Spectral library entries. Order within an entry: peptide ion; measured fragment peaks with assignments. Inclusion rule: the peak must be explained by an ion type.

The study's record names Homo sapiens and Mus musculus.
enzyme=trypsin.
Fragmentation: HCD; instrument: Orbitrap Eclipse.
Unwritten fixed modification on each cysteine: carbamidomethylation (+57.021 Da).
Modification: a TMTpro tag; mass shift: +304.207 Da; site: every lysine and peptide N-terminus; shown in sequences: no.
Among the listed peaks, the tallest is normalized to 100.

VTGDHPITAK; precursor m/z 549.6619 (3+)
183.149 (34) PI-CO internal | 211.144 (9) PI internal | 235.119 (4) HP internal | 294.181 (3) PIT-H2O internal
305.215 (12) tag ion | 312.192 (4) PIT internal | 376.288 (6) a1 | 398.717 (2) b5-H2O++
404.283 (18) b1 | 407.723 (27) b5++ | 411.163 (3) TGDH internal | 451.320 (28) y1
456.249 (4) b6++ | 476.799 (2) y6-H2O++ | 505.331 (5) b2 | 512.791 (2) b7++
522.357 (23) y2 | 554.309 (3) b8-H2O++ | 562.352 (6) b3 | 605.394 (6) y3-H2O
623.405 (56) y3 | 677.379 (100) b4 | 736.488 (13) y4 | 786.443 (14) a5
796.427 (5) b5-H2O | 814.437 (23) b5 | 833.541 (15) y5
Estimated probability: 99%

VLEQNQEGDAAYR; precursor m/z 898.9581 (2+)
136.075 (14) immonium Y | 158.092 (9) y1-NH3 | 175.119 (28) y1 | 240.097 (4) EQ-H2O internal
243.108 (7) QN internal | 243.134 (3) LE internal | 244.092 (4) GDA internal | 258.108 (4) EQ internal
305.214 (22) tag ion | 315.130 (4) QEG internal | 321.155 (18) y2-NH3 | 338.182 (6) y2
371.167 (5) QNQ internal | 371.193 (4) LEQ internal | 376.288 (24) a1 | 392.193 (3) y3-NH3
404.282 (37) b1 | 409.219 (6) y3 | 463.230 (5) y4-NH3 | 480.256 (100) y4
517.366 (16) b2 | 578.257 (4) y5-NH3 | 595.283 (4) y5 | 646.409 (11) b3
652.304 (20) y6 | 774.467 (8) b4 | 781.347 (6) y7 | 888.510 (5) b5
909.404 (5) y8 | 910.407 (5) y8 isotope | 1006.421 (4) y9-NH3 | 1007.424 (5) y9-NH3 isotope
1023.446 (4) y9 | 1134.489 (6) y10-NH3 | 1151.505 (8) y10 | 1280.548 (5) y11
1281.550 (7) y11 isotope | 1393.631 (6) y12
Estimated probability: 99%

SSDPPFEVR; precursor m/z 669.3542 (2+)
158.092 (2) y1-NH3 | 175.119 (7) y1 | 217.134 (1) PF-CO internal | 245.129 (2) PF internal
257.161 (2) y2-NH3 | 274.187 (13) y2 | 305.215 (1) tag ion | 342.181 (2) PPF internal
374.171 (4) PFE internal | 392.247 (2) b1 | 471.224 (7) PPFE internal | 473.240 (1) PFEV internal
479.279 (1) b2 | 570.292 (4) PPFEV internal | 594.306 (26) b3 | 630.325 (2) y5-NH3
647.352 (3) y5 | 691.358 (2) b4 | 726.393 (4) y6-H2O | 727.377 (10) y6-NH3
744.404 (100) y6
Estimated probability: 99%

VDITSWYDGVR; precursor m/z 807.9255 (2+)
136.076 (10) immonium Y | 157.097 (5) GV internal | 158.092 (11) y1-NH3 | 159.092 (9) immonium W
175.119 (37) y1 | 274.118 (4) SW internal | 305.214 (19) tag ion | 314.182 (4) y3-NH3
331.209 (100) y3 | 376.288 (6) a1 | 404.283 (10) b1 | 429.209 (4) y4-NH3
446.236 (4) y4 | 519.310 (19) b2 | 632.393 (6) b3 | 733.440 (5) b4
795.378 (5) y6 | 802.462 (7) b5-H2O | 820.471 (7) b5 | 882.408 (5) y7
983.456 (4) y8 | 1096.540 (31) y9 | 1211.565 (8) y10
Estimated probability: 99%

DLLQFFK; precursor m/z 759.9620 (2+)
120.081 (13) immonium F | 305.214 (27) tag ion | 420.241 (100) b1 | 451.320 (49) y1
505.330 (17) a2 | 533.325 (60) b2 | 598.388 (34) y2 | 618.414 (14) a3
646.409 (56) b3 | 745.456 (36) y3 | 746.472 (11) a4 | 774.467 (56) b4
856.488 (9) y4-NH3 | 873.514 (20) y4 | 893.539 (18) a5 | 921.535 (30) b5
986.598 (12) y5 | 1040.608 (8) a6 | 1068.604 (8) b6 | 1099.678 (9) y6
Estimated probability: 99%